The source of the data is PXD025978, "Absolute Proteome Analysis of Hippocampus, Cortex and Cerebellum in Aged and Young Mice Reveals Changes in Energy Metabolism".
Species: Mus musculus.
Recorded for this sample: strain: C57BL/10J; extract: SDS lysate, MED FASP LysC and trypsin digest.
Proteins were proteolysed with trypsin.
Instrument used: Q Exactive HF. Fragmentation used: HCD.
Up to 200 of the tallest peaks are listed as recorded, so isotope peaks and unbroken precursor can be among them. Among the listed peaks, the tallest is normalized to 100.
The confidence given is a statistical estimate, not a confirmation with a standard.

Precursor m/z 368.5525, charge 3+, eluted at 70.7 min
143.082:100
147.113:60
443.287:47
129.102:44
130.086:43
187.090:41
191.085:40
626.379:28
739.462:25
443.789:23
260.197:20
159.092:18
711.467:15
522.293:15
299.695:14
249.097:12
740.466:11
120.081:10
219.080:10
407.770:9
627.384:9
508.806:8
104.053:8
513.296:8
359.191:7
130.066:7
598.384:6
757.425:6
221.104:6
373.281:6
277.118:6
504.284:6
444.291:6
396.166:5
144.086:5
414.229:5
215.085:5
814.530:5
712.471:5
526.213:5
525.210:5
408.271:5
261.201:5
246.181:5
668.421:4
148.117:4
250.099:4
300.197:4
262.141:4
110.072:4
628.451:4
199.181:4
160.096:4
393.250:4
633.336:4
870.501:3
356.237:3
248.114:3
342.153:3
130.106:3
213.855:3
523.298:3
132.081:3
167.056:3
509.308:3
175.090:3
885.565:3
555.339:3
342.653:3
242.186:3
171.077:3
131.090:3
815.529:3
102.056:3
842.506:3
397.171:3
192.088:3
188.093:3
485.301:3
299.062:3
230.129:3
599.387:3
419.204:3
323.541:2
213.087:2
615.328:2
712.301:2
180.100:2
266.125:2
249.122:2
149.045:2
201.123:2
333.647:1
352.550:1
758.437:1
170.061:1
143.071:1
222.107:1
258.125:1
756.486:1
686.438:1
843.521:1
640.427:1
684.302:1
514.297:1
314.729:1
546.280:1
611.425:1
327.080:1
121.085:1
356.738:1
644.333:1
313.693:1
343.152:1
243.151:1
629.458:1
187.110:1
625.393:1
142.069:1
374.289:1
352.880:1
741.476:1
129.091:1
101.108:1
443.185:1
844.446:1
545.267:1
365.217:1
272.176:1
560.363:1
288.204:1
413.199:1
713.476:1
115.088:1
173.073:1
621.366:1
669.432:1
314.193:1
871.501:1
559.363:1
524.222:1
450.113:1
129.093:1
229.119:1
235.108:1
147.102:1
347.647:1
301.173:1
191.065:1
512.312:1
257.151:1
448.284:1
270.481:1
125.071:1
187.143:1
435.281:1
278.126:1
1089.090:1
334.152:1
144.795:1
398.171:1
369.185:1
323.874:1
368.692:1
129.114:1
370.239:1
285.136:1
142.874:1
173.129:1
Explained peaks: {"147.11": "y1", "260.20": "y2", "373.28": "y3", "187.14": "y3^2", "628.45": "y5", "314.73": "y5^2", "814.53": "y6", "407.77": "y6^2", "885.57": "y7", "443.29": "y7^2", "508.81": "y8^2", "219.08": "b2", "844.45": "b7", "129.10": "y1-H2O", "130.09": "y1-NH3", "242.19": "y2-H2O", "611.43": "y5-NH3", "191.09": "a2", "513.30": "AWRV internal", "545.27": "MAWR internal", "555.34": "WRVL internal", "101.11": "imm. K", "104.05": "imm. M", "129.11": "imm. R", "159.09": "imm. W", "131.09": "y1-NH3+i", "148.12": "y1+i", "160.10": "imm. W+i", "192.09": "a2+i", "261.20": "y2+i", "408.27": "y6^2+i", "443.79": "y7^2+i", "444.29": "y7^2+2i", "509.31": "y8^2+i", "514.30": "AWRV internal+i", "629.46": "y5+i", "815.53": "y6+i"}
Putative peptide: SMAWRVLLK
Probability correct: 0.99
PTMs: none
Formula: C51H86N14O11S
Calculated mass: 1102.6321 Da
Error: +3.2 ppm
Bond coverage: 7 of 8
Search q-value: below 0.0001
Protein match: Cytoplasmic dynein 1 heavy chain 1 (Dync1h1, Q9JHU4)
Measured neutral mass: 1102.636 Da
Further peaks fit a co-eluting peptide: DFRITLPDK/3 at m/z 368.87, with y2 262.14, y3 359.19, b3 419.20, b5 633.34, y7 842.51